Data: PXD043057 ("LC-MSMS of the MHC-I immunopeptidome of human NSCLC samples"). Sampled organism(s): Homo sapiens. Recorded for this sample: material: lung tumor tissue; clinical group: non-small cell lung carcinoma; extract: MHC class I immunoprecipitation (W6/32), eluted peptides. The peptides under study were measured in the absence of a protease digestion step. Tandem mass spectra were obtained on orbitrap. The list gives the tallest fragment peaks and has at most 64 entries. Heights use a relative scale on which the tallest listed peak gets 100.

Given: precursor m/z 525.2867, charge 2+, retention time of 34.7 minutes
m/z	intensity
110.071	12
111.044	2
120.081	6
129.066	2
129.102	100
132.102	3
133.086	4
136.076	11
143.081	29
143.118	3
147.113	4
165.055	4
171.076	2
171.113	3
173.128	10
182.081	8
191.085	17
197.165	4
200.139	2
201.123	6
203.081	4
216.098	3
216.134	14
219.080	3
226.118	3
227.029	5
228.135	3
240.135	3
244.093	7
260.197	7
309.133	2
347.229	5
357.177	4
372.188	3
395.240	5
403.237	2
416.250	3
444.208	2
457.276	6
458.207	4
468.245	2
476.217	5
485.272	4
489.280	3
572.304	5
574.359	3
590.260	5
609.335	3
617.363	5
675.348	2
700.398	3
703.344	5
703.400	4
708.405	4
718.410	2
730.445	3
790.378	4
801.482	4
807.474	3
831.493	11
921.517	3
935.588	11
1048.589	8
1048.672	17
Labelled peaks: {"132.102": "y1", "191.085": "a2", "219.080": "b2", "260.197": "y2", "347.229": "y3", "416.250": "y7^2+", "458.207": "b4-H2O", "476.217": "b4", "574.359": "y5", "590.260": "b5", "675.348": "a6", "703.344": "b6", "703.400": "y6", "790.378": "b7", "831.493": "y7"}
ID: SMKENISKL
Confidence: high
Mods: none; Molecular formula: C44H80N12O15S; Matched intensity: 18%; Measured neutral mass: 1048.559 Da; Residues the ladder does not order: S1-M2